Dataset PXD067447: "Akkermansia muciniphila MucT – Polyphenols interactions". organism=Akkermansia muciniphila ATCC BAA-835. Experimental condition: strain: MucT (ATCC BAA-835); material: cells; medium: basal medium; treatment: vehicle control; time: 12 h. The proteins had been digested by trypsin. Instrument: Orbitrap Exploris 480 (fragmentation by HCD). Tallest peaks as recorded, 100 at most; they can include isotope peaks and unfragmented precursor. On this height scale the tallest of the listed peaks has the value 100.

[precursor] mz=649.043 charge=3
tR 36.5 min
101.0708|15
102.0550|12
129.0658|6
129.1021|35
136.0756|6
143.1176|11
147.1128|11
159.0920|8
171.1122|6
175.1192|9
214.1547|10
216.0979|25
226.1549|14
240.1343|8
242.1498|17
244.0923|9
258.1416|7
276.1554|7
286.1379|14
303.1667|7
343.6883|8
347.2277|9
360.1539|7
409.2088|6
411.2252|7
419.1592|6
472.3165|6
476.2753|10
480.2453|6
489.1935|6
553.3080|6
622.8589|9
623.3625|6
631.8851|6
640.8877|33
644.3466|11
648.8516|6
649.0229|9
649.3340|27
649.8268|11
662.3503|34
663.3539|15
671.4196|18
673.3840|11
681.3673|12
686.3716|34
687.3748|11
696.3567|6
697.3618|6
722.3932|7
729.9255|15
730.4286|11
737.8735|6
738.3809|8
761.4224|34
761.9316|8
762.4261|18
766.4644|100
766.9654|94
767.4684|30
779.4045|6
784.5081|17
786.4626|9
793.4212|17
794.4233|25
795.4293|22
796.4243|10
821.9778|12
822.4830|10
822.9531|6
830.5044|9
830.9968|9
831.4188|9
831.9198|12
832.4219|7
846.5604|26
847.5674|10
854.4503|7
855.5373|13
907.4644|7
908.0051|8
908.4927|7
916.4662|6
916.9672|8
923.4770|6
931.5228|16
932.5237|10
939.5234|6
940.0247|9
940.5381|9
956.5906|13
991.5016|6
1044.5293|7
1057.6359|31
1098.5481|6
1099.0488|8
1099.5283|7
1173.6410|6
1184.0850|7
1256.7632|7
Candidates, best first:
#1 GDIQPGIRLPLVPLAEEK (prob. 0.90)
Chemical formula: C88H149N23O26; Calculated mass: 1944.1044 Da; Intensity explained: 32%; Backbone bonds with an ion: 6 of 17; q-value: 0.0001; Neutral mass: 1944.107 Da
Peak identities: 147.1128 -> y1 +K, 276.1554 -> y2 +E, 686.3716 -> y6, 343.6883 -> y6++, 766.4644 -> y14++, 830.5044 -> y15++ +Q, 286.1379 -> b3 +GDI, 681.3673 -> b7, 129.1021 -> y1-H2O, 821.9778 -> y15-NH3++, 258.1416 -> a3, 101.0708 -> immonium Q, 102.0550 -> immonium E, 687.3748 -> y6 13C, 766.9654 -> y14++ 13C, 767.4684 -> y14++ 13C2, 822.4830 -> y15-NH3++ 13C
Probably mixed in: QLTTAIQAIIAR, charge 2, m/z 649.90; its peaks: 175.1192 -> y1, 242.1498 -> b2, 671.4196 -> y6, 784.5081 -> y7, 855.5373 -> y8, 956.5906 -> y9, 1057.6359 -> y10